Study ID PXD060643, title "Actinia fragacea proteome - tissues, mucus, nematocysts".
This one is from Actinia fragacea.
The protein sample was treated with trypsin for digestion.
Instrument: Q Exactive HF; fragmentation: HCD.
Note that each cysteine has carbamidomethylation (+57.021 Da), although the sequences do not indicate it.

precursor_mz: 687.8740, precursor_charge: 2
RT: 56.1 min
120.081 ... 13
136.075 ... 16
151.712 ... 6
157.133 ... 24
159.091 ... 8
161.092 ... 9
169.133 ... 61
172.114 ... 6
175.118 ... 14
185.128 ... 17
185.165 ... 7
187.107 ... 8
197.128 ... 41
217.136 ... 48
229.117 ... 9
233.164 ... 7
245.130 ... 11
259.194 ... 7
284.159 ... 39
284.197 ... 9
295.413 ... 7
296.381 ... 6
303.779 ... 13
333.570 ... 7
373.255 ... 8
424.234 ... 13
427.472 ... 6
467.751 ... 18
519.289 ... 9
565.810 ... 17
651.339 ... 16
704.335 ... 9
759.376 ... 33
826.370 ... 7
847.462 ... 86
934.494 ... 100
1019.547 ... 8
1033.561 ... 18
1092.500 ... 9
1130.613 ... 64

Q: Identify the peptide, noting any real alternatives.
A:
- MLPVSPVYN[Deamidated]VVR 98%

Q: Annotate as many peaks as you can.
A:
136.075 imm(Y)
169.133 internal-PV-28
175.118 y1
187.107 internal-VS
197.128 internal-PV
217.136 a2
245.130 b2
284.159 internal-PVS
373.255 y3
424.234 y7(2+)
467.751 y8(2+)
565.810 y10(2+)
651.339 y5
847.462 y7
934.494 y8
1033.561 y9
1130.613 y10

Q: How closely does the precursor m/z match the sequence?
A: The computed m/z is 687.8761; the error is therefore -3.1 ppm.